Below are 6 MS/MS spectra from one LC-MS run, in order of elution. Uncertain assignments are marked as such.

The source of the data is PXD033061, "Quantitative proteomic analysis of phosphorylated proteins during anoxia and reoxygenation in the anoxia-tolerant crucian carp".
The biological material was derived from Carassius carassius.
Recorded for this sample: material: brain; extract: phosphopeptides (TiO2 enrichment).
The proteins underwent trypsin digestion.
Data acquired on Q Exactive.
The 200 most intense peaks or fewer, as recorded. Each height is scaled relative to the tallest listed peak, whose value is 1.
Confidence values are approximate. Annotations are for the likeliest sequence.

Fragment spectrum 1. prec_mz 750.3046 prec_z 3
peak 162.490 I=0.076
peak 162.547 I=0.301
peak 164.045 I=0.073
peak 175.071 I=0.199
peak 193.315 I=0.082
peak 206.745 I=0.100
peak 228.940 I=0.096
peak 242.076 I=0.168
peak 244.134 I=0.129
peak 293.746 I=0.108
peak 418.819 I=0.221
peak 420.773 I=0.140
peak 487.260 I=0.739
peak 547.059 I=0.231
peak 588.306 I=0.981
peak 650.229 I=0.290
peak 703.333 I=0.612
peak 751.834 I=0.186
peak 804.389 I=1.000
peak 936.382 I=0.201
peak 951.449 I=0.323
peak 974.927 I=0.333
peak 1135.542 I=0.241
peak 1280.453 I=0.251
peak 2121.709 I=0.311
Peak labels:
175.07	a2
242.08	b3-H2O
244.13	y4^2
487.26	y4
588.31	y5
703.33	y6
804.39	y7
951.45	y8
974.93	y18-H3PO4^2
1135.54	y10
Best match: DSGTEDGRES(+79.97)PSFTDTPSQR
Chance of being right: 80%
Also possible: DSGT(+79.97)EDGRESPSFTDTPSQR (10%); anything else (10%)

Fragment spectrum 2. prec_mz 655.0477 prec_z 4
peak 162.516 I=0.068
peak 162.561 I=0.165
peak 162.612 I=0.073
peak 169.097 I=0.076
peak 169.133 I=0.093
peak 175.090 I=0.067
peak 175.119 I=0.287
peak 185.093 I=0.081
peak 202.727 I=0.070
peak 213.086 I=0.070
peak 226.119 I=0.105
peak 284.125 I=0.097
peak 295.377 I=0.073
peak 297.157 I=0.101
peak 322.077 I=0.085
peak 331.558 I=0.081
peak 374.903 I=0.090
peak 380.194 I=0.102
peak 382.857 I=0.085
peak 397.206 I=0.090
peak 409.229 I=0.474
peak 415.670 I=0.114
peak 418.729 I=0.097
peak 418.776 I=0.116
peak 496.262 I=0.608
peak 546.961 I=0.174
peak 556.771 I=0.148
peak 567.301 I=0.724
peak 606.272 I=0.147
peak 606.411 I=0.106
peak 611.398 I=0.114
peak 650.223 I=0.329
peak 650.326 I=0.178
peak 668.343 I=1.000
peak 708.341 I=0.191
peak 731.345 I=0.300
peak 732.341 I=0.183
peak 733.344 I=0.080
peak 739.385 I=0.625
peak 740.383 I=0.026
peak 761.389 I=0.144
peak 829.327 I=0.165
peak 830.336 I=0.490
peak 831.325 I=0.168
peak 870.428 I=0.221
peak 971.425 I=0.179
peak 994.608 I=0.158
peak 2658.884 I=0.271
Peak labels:
169.10	b2
175.12	y1
185.09	internal SP
213.09	internal PD
226.12	internal PQ
284.13	internal PDA
297.16	b3
380.19	internal PQPG
397.21	internal PDAL
409.23	y3
496.26	y4
567.30	y5
650.33	y6-H2O
668.34	y6
731.35	b8-H3PO4
732.34	b8-H3PO4 M+1
733.34	b8-H3PO4 M+2
739.39	y7
740.38	y7 M+1
829.33	b8
830.34	b15-NH3^2
870.43	y8
Best match: APQPGS(+79.97)PNYC(+57.02)KPDALAMATASPHR
Chance of being right: 90%
Modifications: phosphorylation on S6 and carbamidomethylation on C10
Monoisotopic mass: 2616.1614 Da

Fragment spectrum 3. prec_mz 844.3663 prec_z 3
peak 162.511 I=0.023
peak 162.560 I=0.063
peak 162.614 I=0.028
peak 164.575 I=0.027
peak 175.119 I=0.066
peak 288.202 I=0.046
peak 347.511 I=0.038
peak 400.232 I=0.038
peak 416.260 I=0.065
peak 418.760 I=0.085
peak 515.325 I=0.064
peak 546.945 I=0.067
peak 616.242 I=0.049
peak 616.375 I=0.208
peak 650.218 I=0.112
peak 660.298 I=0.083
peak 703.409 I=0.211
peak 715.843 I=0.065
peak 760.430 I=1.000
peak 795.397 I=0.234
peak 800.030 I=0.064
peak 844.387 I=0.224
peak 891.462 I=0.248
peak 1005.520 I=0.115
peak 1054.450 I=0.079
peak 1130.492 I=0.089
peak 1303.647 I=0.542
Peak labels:
175.12	y1
288.20	y2
416.26	y3
515.33	y4
616.38	y5
660.30	b5
703.41	y6
760.43	y7
891.46	y8
1005.52	y9
1130.49	b10-H3PO4
1303.65	y13
Best match: ESKEWSEQGS(+79.97)PGGSNMGSTVQLR
Chance of being right: 65%
Also possible: ESKEWS(+79.97)EQGSPGGSNMGSTVQLR (30%)

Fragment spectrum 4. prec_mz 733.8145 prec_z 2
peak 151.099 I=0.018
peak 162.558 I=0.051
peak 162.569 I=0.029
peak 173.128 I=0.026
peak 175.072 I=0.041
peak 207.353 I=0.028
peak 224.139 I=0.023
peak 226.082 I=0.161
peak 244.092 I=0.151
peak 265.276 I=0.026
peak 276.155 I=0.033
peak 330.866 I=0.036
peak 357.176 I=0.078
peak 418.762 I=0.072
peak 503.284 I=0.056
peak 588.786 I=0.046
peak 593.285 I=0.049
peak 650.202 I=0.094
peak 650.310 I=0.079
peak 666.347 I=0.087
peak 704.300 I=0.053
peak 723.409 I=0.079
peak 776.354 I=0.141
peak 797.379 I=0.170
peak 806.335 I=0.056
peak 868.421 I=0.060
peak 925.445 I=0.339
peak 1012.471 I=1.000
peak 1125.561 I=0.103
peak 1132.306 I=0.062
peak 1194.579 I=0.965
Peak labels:
175.07	b2
244.09	b3-H3PO4
276.16	y2
357.18	b4-H3PO4
503.28	y4
666.35	y5
797.38	y6
868.42	y7
925.45	y8
1012.47	y9
1125.56	y10
1194.58	y11-H3PO4
Best match: SSS(+79.97)ISGAMYNLEK
Chance of being right: 85%
Also possible: S(+79.97)SSISGAMYNLEK (10%); SS(+79.97)SISGAMYNLEK (5%)
Modifications: phosphorylation on S3
Monoisotopic mass: 1465.6160 Da

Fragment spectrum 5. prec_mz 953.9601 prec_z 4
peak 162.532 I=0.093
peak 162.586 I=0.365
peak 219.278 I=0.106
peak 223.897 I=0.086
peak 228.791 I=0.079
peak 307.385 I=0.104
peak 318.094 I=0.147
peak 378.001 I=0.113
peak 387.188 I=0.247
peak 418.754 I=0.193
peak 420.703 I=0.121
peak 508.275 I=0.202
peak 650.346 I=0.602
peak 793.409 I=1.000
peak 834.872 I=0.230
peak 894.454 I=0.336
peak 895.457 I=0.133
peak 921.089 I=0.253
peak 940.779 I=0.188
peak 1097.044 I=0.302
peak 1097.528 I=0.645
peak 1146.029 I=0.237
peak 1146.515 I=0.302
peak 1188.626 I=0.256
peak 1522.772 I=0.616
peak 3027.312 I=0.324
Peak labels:
387.19	internal TPST
508.28	y4
793.41	y7
894.45	y8
895.46	y8 M+1
1097.04	b21-H3PO4^2
1146.03	b21^2
1522.77	y14
Best match: S(+79.97)TTGIQFHLPSSGSVDRPSQQPPAVTYTPSTPTYK
Chance of being right: 10%
Also possible: STTGIQFHLPS(+79.97)SGSVDRPSQQPPAVTYTPSTPTYK (10%); STTGIQFHLPSSGSVDRPS(+79.97)QQPPAVTYTPSTPTYK (10%); STTGIQFHLPSSGS(+79.97)VDRPSQQPPAVTYTPSTPTYK (10%); anything else (60%)

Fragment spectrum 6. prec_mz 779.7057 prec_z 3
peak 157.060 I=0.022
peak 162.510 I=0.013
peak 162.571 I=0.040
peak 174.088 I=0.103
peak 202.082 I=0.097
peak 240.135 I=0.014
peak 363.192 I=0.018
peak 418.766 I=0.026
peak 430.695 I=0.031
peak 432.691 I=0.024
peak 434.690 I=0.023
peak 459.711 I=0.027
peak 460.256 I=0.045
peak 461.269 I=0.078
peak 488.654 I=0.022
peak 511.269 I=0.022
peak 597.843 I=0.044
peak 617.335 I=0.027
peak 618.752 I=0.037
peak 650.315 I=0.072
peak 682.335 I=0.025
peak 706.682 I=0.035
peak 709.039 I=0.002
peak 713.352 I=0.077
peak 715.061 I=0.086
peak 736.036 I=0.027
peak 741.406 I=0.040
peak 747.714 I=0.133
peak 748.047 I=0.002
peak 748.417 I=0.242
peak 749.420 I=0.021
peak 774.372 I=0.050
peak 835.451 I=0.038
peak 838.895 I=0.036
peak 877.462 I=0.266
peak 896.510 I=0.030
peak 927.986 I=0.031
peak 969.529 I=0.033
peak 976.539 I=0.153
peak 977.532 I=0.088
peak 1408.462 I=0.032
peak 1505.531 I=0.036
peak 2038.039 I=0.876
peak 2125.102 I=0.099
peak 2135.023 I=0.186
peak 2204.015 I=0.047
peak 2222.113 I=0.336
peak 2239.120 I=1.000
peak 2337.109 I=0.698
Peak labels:
174.09	a2
202.08	b2
460.26	internal PSFK
461.27	y4
617.34	y11^2
748.42	y7
749.42	y7 M+1
838.90	y14^2
877.46	y8
976.54	y9
2038.04	y18-H3PO4
2125.10	y19-H3PO4
2337.11	precursor
Best match: NSPSFKS(+79.97)FEEKVESTVSNIK
Chance of being right: 75%
Also possible: NSPS(+79.97)FKSFEEKVESTVSNIK (10%)